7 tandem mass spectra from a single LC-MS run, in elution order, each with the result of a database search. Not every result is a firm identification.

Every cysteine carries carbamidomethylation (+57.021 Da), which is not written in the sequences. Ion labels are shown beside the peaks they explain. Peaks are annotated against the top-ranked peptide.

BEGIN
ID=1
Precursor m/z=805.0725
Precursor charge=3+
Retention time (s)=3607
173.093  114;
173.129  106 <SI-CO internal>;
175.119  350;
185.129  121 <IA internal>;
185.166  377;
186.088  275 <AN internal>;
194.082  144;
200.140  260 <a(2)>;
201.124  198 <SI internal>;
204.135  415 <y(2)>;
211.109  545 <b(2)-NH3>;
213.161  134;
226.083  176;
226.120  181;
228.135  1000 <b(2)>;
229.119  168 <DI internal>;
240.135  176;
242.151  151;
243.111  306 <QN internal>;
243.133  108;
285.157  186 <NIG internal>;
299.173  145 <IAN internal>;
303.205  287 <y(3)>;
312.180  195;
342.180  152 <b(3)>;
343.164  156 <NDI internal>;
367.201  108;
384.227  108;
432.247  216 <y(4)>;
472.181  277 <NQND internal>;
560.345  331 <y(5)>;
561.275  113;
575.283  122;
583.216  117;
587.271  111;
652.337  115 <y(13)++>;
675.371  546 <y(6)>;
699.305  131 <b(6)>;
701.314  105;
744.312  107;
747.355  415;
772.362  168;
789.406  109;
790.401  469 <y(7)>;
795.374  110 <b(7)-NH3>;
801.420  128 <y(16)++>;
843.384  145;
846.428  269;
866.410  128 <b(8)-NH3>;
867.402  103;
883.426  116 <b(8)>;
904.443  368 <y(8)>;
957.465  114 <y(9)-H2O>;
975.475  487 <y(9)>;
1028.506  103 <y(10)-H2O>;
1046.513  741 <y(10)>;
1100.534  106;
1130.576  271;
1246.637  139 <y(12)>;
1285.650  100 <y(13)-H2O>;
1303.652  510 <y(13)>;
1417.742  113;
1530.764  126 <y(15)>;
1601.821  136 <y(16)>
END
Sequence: VQNQNDIANIGSIAANN[+0.9840]DKEVGK [very likely]; VQNQNDIANIGSIAAN[+0.9840]NDKEVGK [long shot]
The fragments leave the site open.
Elemental formula: C99H165N31O39; Observed mass: 2412.196 Da

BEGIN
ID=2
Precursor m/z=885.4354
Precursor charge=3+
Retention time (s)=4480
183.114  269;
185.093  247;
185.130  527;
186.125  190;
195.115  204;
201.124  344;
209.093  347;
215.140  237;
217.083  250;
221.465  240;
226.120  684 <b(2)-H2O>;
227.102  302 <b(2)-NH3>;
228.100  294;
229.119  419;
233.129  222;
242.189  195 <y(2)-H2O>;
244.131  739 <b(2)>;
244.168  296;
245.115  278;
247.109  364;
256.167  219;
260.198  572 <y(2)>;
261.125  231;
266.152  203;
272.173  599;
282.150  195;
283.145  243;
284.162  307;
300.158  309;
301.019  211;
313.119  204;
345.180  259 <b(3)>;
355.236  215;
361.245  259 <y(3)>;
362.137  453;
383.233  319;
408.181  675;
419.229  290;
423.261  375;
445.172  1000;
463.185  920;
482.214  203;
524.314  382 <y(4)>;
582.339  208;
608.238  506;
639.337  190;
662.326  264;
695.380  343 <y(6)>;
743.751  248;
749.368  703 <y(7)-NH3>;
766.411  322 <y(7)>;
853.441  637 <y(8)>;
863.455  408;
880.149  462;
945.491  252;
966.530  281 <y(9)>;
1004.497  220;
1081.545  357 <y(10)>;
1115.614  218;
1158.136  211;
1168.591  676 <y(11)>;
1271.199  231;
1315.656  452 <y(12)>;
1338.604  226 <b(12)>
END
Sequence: DKTTTDNDGKYVFSDLSAGNYTLK picked at isotope +1 [near certain]
Elemental formula: C115H177N29O43; Observed mass: 2653.284 Da (M+1 peak)

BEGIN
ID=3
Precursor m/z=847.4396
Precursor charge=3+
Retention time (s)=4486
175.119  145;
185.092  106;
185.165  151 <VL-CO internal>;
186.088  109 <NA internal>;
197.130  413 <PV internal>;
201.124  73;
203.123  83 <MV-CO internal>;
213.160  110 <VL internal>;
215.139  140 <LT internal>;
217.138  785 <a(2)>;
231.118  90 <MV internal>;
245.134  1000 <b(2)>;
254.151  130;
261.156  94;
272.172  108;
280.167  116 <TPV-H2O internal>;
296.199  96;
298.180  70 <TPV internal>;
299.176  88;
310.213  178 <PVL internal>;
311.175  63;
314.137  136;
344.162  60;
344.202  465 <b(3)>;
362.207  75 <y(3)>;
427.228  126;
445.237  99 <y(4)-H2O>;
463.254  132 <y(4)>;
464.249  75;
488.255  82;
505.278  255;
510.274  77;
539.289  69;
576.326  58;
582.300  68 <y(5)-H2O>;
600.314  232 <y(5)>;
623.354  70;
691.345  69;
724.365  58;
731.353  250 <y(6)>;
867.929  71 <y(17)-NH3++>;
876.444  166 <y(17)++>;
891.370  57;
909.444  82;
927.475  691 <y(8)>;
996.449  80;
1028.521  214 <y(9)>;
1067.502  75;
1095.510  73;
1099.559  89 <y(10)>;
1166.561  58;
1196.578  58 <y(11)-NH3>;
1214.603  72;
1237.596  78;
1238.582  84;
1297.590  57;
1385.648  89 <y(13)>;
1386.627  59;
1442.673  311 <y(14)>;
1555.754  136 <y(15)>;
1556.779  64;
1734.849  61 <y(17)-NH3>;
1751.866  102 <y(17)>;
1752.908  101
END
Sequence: IMVLTTEPVLGGDNATPVMHTNTK picked at isotope +1 [near certain]
Elemental formula: C109H183N29O36S2; Observed mass: 2539.297 Da (M+1 peak)

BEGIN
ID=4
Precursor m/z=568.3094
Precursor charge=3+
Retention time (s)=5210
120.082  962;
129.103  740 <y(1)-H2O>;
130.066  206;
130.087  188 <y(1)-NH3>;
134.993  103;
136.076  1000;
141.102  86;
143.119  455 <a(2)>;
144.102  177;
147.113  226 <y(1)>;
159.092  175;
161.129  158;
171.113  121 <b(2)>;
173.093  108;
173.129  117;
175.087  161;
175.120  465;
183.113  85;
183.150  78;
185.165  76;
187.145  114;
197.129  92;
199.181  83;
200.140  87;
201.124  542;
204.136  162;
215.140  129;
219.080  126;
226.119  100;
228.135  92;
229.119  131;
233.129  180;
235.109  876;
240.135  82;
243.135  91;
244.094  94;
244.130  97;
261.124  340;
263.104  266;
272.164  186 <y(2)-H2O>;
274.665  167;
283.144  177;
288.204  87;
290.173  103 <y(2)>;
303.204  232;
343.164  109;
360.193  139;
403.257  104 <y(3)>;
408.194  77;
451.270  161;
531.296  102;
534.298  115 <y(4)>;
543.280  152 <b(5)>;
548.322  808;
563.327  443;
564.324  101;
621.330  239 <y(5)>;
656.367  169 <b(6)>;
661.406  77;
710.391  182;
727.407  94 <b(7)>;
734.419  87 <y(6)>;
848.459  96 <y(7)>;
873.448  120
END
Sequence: GLDKEIAQNLSMLE[+14.0157]K [very likely]
Elemental formula: C73H127N19O25S; Observed mass: 1701.906 Da

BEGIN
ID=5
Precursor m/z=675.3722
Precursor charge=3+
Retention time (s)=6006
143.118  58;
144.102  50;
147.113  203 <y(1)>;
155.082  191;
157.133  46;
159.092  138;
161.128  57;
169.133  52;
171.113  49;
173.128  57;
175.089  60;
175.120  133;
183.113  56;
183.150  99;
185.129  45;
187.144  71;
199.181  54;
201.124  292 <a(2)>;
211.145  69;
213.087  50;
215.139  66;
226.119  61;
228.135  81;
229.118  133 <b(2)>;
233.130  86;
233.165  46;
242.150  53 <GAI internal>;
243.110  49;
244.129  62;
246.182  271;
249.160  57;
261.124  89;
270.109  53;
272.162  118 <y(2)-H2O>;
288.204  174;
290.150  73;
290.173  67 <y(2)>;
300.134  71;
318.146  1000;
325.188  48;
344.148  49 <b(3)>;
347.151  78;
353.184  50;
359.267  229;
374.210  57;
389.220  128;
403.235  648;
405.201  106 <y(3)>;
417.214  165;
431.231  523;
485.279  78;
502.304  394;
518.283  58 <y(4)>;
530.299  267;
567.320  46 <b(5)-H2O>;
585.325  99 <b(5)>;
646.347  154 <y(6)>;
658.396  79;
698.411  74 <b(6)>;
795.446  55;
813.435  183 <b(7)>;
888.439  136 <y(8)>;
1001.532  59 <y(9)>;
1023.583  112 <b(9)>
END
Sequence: DLDKILDPLLNQGAIDE[+14.0157]K [likely]; DLDKILDPLLNQGAIDEK[+14.0157] [long shot]
The fragments leave the site open.
Observed mass: 2023.095 Da

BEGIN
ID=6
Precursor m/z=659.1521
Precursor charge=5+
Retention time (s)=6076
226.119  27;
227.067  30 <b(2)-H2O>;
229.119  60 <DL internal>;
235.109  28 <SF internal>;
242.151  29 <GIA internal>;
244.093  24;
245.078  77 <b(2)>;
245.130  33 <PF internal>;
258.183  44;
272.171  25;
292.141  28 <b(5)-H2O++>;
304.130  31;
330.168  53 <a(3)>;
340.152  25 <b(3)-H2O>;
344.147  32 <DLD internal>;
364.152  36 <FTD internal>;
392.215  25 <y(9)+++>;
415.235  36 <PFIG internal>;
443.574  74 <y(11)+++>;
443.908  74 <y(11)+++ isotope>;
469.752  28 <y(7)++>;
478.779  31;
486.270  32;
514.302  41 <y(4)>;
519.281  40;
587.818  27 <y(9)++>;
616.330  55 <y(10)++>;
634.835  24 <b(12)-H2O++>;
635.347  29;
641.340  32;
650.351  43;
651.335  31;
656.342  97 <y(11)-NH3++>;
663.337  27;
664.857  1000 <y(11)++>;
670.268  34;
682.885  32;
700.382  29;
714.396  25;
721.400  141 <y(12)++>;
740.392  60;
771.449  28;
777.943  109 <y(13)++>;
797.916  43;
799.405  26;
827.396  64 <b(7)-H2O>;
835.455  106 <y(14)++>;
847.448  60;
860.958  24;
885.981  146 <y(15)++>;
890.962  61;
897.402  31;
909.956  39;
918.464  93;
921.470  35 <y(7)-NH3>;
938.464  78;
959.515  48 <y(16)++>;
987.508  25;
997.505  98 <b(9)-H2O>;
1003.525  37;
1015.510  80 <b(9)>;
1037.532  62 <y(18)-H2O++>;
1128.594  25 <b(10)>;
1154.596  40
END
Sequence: EDLDKPFIGIASSFTDLIPGHVHMRPLER picked at isotope +1 [near certain]
Elemental formula: C148H232N40O43S; Observed mass: 3290.724 Da (M+1 peak)

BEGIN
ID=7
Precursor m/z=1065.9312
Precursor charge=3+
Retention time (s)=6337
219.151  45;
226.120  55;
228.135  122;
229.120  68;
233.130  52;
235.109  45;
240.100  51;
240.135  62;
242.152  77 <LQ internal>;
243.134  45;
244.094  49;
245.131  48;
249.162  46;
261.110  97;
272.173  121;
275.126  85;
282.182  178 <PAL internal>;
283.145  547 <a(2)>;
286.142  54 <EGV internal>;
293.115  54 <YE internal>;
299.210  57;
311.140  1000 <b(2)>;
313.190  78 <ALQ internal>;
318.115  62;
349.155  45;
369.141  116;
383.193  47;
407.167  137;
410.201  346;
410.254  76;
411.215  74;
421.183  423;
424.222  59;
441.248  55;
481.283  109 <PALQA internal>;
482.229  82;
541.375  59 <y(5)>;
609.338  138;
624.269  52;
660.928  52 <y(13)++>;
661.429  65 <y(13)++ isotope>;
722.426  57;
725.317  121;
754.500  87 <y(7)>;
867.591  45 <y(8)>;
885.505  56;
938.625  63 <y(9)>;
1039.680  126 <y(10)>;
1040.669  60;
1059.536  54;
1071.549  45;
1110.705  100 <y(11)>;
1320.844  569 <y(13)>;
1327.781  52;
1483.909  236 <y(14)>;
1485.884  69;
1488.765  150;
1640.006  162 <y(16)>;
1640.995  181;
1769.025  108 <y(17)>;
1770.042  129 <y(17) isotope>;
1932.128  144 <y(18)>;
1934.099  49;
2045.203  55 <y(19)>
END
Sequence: YFVMPALQAGALYEGVYPLATALGRPLIAK picked at isotope +2 [very likely]
Elemental formula: C152H237N35O38S; Observed mass: 3194.772 Da (M+2 peak)

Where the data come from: Organisms in this study: Candidatus Kuenenia stuttgartensis and Candidatus Brocadia sapporoensis. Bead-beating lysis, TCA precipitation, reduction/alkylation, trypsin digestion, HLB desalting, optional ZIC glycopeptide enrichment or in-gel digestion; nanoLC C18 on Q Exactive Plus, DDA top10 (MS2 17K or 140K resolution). The proteins underwent trypsin digestion. Fragmentation type: HCD.